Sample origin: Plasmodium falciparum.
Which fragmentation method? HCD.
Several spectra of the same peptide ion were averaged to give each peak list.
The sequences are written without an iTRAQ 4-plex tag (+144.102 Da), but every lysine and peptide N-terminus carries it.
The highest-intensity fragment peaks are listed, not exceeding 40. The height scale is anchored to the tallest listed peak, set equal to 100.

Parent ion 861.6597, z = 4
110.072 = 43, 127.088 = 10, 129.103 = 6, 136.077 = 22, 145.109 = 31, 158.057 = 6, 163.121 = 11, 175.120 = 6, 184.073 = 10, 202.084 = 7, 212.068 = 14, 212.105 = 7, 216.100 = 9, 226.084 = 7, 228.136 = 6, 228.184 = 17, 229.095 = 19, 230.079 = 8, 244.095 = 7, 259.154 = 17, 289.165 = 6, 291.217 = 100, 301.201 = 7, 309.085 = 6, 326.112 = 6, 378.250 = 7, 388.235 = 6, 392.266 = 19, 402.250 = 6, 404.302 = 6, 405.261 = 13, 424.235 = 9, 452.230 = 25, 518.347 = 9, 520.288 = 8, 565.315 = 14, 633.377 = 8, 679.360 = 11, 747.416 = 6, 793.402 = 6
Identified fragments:
mz,ion
110.072,H immonium
136.077,Y immonium
145.109,whole tag
184.073,internal SN-H2O
202.084,internal SN
228.136,internal LN
229.095,internal NN
230.079,internal ND
289.165,b2
291.217,y1
388.235,y2-H2O
424.235,a3
452.230,b3
520.288,y3
565.315,b4
633.377,y4
679.360,b5
793.402,b6
Candidate: GSYLNNNQQVGGSNVHMNHQQNNMLNDK
Conf.: 90%
Mods: only the fixed ones | Formula: C135[13C]6H223N47[15N]2O48S2 | Bonds covered: 8 of 27 | Residues the ladder does not order: G1-S2, N7-M24, N26-D27